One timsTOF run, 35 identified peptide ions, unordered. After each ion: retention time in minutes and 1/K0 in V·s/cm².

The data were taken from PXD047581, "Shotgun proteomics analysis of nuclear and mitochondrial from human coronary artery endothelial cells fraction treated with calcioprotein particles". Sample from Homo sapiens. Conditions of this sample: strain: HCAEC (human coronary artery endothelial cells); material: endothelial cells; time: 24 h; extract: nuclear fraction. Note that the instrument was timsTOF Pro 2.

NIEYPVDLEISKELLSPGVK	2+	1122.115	45.3	1.349
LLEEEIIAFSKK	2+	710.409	33.4	1.047
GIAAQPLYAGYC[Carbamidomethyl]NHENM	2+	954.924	27.4	1.126
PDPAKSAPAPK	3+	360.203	7.4	0.758
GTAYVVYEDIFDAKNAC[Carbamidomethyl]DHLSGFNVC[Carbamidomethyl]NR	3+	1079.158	42.0	1.095
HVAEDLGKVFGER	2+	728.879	20.8	1.026
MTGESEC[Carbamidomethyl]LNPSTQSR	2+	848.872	12.2	1.028
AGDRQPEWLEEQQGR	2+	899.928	15.4	1.055
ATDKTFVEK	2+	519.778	7.7	0.865
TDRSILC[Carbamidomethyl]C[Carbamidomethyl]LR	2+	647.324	19.2	0.941
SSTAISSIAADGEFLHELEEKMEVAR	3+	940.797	48.2	1.090
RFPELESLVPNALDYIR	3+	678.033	48.7	0.837
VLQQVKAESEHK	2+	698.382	7.4	1.040
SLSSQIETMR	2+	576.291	19.0	0.891
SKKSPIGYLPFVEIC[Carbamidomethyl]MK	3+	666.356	39.3	0.854
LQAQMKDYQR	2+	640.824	9.0	0.959
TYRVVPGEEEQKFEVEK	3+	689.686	18.1	0.940
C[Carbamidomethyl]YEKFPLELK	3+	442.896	26.0	0.767
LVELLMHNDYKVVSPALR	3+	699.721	35.5	0.967
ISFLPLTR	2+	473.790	36.2	0.817
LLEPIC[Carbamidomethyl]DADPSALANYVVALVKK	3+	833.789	51.9	1.042
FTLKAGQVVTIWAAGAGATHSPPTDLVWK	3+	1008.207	45.0	1.237
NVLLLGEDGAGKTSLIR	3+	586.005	32.3	0.884
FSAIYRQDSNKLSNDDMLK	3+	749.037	22.1	0.980
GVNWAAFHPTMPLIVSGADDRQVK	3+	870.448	41.1	1.088
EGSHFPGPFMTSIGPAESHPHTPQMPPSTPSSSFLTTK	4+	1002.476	37.8	1.153
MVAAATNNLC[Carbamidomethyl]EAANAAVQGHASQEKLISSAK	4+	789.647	29.7	1.022
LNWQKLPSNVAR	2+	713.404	21.8	1.027
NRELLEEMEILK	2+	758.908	34.5	1.016
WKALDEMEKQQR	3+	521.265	14.2	0.836
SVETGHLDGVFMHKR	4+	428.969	15.0	0.723
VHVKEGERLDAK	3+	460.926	7.2	0.778
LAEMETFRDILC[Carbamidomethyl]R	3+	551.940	37.3	0.836
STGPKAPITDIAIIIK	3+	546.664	37.6	0.772
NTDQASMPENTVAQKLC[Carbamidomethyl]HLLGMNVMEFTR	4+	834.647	49.5	0.973